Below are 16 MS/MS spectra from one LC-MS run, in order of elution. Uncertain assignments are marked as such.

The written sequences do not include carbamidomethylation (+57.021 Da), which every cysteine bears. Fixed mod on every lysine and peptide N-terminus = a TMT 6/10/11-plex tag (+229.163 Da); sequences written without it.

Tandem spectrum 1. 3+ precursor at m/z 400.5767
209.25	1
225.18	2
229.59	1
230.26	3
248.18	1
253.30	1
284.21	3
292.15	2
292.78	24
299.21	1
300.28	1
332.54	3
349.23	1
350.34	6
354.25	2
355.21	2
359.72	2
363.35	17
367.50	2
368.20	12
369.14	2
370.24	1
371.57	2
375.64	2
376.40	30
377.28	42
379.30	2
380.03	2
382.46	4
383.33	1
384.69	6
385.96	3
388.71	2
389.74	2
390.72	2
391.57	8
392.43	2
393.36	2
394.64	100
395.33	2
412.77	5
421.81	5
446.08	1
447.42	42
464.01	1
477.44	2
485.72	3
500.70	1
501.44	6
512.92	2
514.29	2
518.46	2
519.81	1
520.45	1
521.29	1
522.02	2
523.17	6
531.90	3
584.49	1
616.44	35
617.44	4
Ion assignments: precursor-H2O+++ 394.64, b5++ 377.28, y2 447.42, b4 616.44, y1 376.40, y3++ 292.78, b5-H2O++ 368.20, b3 501.44, y4++ 350.34, b6++ 412.77, b4 13C 617.44
Peptide call: TAVDHAK, probability 0.40

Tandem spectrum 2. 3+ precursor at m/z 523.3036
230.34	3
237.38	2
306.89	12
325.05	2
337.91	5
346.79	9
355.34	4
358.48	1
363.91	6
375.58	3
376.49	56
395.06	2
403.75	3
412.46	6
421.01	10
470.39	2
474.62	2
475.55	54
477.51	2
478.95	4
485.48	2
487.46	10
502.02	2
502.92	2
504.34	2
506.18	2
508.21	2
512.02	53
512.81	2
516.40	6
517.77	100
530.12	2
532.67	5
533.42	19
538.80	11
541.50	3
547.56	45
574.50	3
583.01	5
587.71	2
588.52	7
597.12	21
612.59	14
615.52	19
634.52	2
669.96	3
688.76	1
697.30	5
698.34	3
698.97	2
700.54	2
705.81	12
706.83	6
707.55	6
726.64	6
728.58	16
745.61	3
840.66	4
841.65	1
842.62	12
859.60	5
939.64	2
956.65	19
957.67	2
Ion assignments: precursor-H2O+++ 517.77, y1 376.49, y2 475.55, b8++ 547.56, b9++ or y8-H2O++ 597.12, b7 956.65, b4 615.52, b5 728.58, y3 612.59, b6 842.62, y3++ 306.89, b3 487.46, y5++ 421.01, y4++ 363.91, y4 726.64, b7++ 478.95, y5 840.66, y7++ 541.50, y6++ 477.51, b7 13C 957.67, y5 13C 841.65
Peptide call: AGEQINNHVK, probability 0.99
Calculated monoisotopic mass: 1566.8884 Da

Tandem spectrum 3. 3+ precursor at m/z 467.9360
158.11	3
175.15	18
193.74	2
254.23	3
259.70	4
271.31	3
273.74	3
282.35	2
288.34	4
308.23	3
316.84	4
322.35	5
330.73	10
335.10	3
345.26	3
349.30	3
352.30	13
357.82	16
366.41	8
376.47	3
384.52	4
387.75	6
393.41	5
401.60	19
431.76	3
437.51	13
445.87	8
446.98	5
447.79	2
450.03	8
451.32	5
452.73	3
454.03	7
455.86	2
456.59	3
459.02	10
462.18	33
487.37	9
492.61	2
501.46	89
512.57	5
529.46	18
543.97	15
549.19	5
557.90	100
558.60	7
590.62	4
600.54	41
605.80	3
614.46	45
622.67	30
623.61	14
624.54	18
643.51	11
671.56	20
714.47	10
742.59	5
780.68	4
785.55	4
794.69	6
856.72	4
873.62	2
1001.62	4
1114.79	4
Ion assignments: b8++ 557.90, b7++ 501.46, b9++ 614.46, y5 600.54, precursor-H2O+++ 462.18, y6 671.56, y3 or b5++ 401.60, y4 529.46, y1 175.15, b6++ 437.51, b3-NH3 643.51, b4-NH3 714.47, b3++ 330.73, b4++ 366.41, y7 742.59, b5-NH3 785.55, y8 856.72, y2 288.34, b7 1001.62, b8 1114.79, b2++ 273.74, y2-NH3 271.31, b6 873.62, b1++ 193.74
Peptide call: RCNAAAQLIR, probability 0.99
Calculated monoisotopic mass: 1400.7873 Da

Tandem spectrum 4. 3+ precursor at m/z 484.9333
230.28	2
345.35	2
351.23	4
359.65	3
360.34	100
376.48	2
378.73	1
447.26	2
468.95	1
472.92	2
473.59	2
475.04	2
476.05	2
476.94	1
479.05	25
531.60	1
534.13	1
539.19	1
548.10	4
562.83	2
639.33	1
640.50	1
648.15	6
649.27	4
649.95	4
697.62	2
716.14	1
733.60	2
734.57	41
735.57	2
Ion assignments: nothing assigned
Peptide call: none found

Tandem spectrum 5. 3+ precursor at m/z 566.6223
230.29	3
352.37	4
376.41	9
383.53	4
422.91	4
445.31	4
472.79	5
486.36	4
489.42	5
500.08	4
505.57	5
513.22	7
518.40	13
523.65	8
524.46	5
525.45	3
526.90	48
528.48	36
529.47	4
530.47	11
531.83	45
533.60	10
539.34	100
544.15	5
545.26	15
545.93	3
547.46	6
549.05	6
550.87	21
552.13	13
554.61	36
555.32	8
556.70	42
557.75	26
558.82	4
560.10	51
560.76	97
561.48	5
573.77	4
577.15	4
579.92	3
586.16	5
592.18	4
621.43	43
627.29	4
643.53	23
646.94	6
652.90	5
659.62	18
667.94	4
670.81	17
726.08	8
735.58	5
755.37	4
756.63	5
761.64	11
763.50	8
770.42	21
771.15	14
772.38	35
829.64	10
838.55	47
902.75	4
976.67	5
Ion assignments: nothing assigned
Peptide call: not identified

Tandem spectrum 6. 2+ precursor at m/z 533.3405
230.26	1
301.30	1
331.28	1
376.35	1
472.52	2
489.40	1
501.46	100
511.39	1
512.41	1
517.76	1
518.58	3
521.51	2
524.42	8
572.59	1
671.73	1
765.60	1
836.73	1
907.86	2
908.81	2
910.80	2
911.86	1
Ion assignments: nothing assigned
Peptide call: unassigned

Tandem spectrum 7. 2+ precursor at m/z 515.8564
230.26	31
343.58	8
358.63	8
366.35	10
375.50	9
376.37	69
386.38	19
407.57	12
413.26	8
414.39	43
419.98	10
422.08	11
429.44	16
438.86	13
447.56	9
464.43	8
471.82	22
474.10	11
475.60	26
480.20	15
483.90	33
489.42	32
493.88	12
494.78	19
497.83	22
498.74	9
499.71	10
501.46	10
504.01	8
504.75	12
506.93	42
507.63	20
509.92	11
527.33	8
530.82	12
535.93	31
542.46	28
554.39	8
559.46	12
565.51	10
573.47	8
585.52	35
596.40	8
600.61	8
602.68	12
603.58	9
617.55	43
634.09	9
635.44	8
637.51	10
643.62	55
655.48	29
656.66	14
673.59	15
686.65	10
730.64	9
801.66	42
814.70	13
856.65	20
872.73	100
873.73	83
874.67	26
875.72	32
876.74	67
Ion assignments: nothing assigned
Peptide call: not identified

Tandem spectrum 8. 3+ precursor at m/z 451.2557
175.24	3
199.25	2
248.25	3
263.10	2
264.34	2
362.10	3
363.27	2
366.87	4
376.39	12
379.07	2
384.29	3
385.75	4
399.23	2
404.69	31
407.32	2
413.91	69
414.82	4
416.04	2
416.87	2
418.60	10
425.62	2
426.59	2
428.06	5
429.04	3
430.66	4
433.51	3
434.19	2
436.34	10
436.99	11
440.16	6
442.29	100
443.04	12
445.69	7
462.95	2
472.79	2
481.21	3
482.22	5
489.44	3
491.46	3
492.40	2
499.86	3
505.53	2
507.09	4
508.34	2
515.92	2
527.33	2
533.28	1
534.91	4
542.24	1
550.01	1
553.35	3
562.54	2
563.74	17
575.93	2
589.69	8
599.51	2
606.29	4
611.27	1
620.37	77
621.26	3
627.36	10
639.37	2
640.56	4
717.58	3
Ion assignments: nothing assigned
Peptide call: none found

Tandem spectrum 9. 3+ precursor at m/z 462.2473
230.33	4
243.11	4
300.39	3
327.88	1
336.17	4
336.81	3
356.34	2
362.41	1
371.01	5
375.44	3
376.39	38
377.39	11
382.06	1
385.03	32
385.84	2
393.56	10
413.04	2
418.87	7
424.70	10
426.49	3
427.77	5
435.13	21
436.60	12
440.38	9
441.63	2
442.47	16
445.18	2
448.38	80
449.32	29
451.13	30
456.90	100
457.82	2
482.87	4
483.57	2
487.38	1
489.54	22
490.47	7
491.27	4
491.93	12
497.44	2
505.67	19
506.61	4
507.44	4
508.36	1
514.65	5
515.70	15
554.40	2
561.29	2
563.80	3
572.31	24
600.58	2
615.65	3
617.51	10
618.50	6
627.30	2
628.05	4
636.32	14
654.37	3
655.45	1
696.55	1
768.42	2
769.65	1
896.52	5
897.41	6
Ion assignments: nothing assigned
Peptide call: no confident match

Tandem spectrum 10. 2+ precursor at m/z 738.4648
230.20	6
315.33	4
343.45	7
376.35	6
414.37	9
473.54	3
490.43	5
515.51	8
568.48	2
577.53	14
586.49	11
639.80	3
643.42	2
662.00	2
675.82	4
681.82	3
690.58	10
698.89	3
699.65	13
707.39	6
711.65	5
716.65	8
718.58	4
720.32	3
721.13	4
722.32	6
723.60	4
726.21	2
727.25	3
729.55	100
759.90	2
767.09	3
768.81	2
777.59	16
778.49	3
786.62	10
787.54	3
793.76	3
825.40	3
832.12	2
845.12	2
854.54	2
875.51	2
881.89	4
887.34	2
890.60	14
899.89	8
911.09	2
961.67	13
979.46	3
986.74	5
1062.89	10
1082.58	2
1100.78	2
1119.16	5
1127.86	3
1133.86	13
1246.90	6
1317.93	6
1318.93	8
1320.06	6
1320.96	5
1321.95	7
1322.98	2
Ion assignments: precursor-H2O++ 729.55, y6 890.60, y9 1133.86, y7 961.67, b4 586.49, y8 1062.89, b2 414.37, b3 515.51, b1 343.45, y1 376.35, y2 490.43, b8 986.74, a1 315.33, b4-H2O 568.48, b9 1100.78
Peptide call: LATAVSLTNK, probability 0.60

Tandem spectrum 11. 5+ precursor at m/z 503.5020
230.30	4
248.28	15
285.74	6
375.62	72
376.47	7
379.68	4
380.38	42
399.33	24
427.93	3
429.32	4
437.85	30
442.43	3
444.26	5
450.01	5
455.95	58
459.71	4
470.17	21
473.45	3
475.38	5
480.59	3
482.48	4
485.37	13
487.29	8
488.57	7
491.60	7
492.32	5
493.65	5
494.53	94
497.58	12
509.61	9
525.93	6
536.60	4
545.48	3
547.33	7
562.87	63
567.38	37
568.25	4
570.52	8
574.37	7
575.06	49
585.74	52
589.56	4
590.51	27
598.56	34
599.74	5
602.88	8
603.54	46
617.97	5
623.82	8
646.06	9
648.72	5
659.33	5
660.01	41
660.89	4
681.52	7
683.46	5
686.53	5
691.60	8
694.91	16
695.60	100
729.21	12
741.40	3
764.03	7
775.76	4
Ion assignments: nothing assigned
Peptide call: none found

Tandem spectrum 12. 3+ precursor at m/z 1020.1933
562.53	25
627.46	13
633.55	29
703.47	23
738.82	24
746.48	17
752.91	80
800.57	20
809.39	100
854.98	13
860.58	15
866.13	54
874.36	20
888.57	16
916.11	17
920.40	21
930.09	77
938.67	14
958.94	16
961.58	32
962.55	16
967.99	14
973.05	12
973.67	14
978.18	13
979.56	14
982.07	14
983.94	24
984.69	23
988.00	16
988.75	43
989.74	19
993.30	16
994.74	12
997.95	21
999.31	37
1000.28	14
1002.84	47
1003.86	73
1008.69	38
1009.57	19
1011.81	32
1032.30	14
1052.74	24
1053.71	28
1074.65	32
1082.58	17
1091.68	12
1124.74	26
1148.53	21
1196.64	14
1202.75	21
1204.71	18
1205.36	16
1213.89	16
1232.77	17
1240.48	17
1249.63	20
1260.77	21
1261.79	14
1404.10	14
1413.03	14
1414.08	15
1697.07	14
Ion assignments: nothing assigned
Peptide call: none found

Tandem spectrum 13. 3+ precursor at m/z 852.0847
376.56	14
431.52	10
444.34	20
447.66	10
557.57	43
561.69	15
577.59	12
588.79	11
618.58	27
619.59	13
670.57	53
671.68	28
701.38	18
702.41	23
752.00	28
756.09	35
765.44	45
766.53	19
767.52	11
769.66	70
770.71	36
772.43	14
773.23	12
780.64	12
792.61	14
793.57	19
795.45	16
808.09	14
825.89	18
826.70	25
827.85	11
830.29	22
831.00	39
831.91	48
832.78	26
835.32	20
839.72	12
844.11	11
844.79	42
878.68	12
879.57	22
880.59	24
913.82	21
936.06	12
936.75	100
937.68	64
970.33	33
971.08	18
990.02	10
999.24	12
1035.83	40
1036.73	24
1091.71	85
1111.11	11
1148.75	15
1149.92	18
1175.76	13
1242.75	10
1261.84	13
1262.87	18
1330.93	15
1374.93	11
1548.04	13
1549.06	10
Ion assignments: nothing assigned
Peptide call: no confident match

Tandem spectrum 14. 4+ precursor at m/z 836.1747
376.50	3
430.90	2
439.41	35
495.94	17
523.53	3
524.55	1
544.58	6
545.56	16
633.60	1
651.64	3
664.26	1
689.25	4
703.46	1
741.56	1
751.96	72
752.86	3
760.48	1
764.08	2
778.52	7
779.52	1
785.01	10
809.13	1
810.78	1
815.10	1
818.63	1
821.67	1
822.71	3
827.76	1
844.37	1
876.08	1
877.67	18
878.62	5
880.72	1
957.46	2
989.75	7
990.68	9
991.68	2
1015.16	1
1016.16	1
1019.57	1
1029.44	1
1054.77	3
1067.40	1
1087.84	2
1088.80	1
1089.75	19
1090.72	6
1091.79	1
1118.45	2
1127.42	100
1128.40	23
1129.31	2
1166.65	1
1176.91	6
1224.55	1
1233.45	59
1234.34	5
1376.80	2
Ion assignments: y16++ 1127.42, y16+++ 751.96, y18++ or b19++ 1233.45, y5++ or b6++ 439.41, b8 1089.75, y5 877.67, y6++ or b7++ 495.94, b8++ 545.56, y17+++ 785.01, b7 or y6 990.68, b5 778.52, b8 13C 1090.72, y7++ 544.58, y5 13C 878.62, b16++ 1054.77, y2 523.53, y3 651.64, y1 376.50, y13++ 957.46, y2 13C 524.55, b5 13C 779.52
Peptide call: SSEMNVLVPQDDDYREFPIPEQFK, probability 0.99
Calculated monoisotopic mass: 3340.6691 Da

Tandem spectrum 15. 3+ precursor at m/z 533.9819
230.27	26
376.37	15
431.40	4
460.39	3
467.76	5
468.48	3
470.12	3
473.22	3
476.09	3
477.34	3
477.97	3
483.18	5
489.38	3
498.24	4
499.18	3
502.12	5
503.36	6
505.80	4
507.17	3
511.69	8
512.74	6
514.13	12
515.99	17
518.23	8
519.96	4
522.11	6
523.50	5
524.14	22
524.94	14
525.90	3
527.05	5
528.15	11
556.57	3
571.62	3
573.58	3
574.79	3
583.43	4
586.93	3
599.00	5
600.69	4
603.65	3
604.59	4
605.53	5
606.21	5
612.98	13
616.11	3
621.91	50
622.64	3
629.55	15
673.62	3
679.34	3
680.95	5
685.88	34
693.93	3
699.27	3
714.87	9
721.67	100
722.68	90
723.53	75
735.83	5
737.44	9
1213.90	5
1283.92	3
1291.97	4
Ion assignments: y1 376.37, y9++ 629.55, b9++ 612.98, precursor-H2O+++ 528.15, a3 523.50, y2 489.38, b8++ 556.57
Peptide call: LAHALNDM(ox)IK, probability 0.45

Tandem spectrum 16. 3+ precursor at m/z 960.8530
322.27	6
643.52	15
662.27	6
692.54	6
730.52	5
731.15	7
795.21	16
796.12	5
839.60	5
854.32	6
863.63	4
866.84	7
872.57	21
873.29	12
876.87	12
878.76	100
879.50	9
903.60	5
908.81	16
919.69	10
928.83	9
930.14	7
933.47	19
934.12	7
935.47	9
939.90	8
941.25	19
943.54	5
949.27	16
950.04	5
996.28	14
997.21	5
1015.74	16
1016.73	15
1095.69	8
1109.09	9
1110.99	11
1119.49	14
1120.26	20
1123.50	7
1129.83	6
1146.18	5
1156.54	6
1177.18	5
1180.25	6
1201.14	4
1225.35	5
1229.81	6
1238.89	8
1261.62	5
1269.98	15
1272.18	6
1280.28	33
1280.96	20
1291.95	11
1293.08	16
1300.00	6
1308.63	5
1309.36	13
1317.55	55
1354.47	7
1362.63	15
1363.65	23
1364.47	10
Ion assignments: nothing assigned
Peptide call: no reliable match

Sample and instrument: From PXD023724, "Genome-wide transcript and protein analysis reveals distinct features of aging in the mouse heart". The sample was prepared from Mus musculus. Experimental condition: strain: Diversity Outbred; material: heart; mixed in run: 10 mice of ages 6, 12 and 18 months, both sexes. The digest was prepared with trypsin. Spectra from Orbitrap Fusion, fragmentation method CID. Fragment tolerance: 0.5 m/z.